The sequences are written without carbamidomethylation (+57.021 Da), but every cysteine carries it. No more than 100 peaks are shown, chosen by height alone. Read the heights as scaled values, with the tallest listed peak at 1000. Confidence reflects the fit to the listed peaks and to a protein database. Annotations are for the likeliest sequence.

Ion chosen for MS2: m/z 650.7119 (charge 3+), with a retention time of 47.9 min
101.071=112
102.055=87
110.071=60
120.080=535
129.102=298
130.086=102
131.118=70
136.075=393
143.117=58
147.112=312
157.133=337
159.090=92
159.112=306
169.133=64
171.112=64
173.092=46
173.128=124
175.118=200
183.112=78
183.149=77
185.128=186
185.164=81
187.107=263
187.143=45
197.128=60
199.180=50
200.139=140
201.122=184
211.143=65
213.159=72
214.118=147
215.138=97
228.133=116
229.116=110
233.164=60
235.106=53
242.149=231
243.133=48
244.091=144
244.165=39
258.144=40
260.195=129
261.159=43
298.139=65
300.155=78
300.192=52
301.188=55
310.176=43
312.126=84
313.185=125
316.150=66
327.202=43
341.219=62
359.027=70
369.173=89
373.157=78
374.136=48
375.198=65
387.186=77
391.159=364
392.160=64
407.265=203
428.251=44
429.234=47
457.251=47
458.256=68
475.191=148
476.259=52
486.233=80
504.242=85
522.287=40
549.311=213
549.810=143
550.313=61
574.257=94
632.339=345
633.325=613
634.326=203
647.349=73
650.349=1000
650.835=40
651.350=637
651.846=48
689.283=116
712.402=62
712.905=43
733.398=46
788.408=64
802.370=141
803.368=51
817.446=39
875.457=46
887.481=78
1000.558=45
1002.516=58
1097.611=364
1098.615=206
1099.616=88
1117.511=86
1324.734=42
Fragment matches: {"101.07": "Imm-Q", "102.06": "Imm-E", "129.10": "y1-H2O", "130.09": "y1-NH3", "147.11": "y1", "159.11": "a2", "187.11": "b2", "300.19": "b3", "428.25": "b4", "486.23": "y4-NH3", "549.31": "y9^2", "549.81": "y9^2 isotope", "550.31": "y9^2 2nd isotope", "712.40": "y12^2", "712.91": "y12^2 isotope", "788.41": "y6", "817.45": "y14-NH3^2", "887.48": "y7", "1000.56": "y8", "1097.61": "y9", "1098.62": "y9 isotope", "1099.62": "y9 2nd isotope", "1324.73": "y11"}
Candidate: SVLQVVNLPIVERPVCK
Match confidence: 50%
Competing matches: SVLQVVNLPLVERPVCK, probability 50%
These differ only by I and L, which have the same mass.
Observed mass: 1949.114 Da

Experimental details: The origin of the sample is Homo sapiens. Protease used: trypsin. The instrument in this experiment was Q Exactive HF.